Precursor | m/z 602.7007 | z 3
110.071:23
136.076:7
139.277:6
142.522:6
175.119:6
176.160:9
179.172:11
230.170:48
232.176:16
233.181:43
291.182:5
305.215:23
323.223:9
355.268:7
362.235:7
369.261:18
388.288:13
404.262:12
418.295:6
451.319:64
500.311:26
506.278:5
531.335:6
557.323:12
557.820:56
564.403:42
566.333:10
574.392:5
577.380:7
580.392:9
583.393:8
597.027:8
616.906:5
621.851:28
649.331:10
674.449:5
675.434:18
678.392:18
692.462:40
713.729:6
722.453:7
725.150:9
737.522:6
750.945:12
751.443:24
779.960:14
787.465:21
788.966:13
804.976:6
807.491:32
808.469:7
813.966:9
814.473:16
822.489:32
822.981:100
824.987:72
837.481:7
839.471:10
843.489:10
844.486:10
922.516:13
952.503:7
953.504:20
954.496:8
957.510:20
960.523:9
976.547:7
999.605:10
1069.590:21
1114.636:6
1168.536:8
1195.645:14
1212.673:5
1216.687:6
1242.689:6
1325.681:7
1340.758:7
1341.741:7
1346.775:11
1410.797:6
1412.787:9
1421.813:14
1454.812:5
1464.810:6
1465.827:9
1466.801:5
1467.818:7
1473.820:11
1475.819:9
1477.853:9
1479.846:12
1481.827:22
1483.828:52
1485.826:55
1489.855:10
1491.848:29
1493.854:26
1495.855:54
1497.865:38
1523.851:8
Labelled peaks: intact tag at 305.215 | b1++ at 369.261 | y1 at 451.319 | b3++ at 500.311 | b4++ at 557.820 | y2 at 564.403 | parent-NH3+++ at 597.027 | b5++ at 621.851 | y3-H2O at 674.449 | y3-NH3 at 675.434 | b6++ at 678.392 | y3 at 692.462 | b1 at 737.522 | y4 at 807.491 | y5 at 922.516 | b3 at 999.605 | y6 at 1069.590 | b4 at 1114.636 | b5 at 1242.689
Sequence: [TMTpro]-K[TMTpro]FDDQLK[TMTpro]
Estimated probability: 99%
PTMs: a TMTpro tag on the N-terminus, a TMTpro tag on K1 and a TMTpro tag on K7
Molecular formula: C64[13C]21H139N13[15N]6O22
Theoretical neutral mass: 1805.0869 Da
Precursor error: -3.6 ppm
Intensity explained: 26%
Bond coverage: 6 of 6
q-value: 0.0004
From protein: Rho GTPase-activating protein 5 (ARHGAP5, Q13017)
Residues: 172-178
Species: Homo sapiens
Residues whose order the peaks leave open: none

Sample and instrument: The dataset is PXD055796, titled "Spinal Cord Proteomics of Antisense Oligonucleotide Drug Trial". The sample was taken from Homo sapiens. Experimental condition: run type: fraction series; material: spinal cord tissue; extract: high-pH reversed-phase peptide fraction; fraction: 05. The peptides come from proteins digested with trypsin. MS/MS on Orbitrap Astral, fragmentation by HCD.